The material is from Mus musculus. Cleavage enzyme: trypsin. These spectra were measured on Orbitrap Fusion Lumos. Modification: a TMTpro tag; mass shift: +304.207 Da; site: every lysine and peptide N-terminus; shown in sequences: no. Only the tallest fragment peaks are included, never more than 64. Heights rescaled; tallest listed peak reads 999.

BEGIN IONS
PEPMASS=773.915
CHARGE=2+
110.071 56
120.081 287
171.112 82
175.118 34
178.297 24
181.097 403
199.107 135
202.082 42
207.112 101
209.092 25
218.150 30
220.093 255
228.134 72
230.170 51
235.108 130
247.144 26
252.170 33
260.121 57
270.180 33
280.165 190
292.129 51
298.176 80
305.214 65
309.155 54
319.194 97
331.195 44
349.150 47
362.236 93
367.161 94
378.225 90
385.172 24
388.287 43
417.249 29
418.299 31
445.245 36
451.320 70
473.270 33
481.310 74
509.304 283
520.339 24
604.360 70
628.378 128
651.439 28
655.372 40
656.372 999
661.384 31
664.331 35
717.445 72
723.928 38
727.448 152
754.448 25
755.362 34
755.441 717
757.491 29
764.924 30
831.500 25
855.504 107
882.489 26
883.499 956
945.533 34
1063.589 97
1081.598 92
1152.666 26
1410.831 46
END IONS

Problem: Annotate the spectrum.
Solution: y2+ +SN (220.093), y3+ +F (367.161), y6+ +PTV (664.331), b1+ +G (362.236), b2+ +F (509.304), b3+ +F (656.372), b4+ +V (755.441), b5+ +Q (883.499), b7+ +PT (1081.598), y2-H2O+ (202.082), y3-H2O+ (349.150), b7-H2O+ (1063.589), a2+ (481.310), a3+ (628.378), a4+ (727.448), a5+ (855.504), internal PT-CO (171.112), internal PT-H2O (181.097), internal PT (199.107), internal FS-CO (207.112), internal VQ (228.134), internal FS (235.108), internal FV (247.144), internal PTV-H2O (280.165), internal PTV (298.176), internal PTVF (445.245), imm(F) (120.081), tag ion (305.214)

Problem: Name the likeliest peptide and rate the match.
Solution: {"GFFVQPTVFSN": "near certain"}

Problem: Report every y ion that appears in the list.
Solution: y2, y3 and y6.

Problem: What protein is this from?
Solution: Aldehyde dehydrogenase 1A1 (Aldh1a1, P24549), residues 379 to 389; the same sequence is also encoded elsewhere (other genes: 1).

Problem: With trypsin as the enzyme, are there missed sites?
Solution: There are none.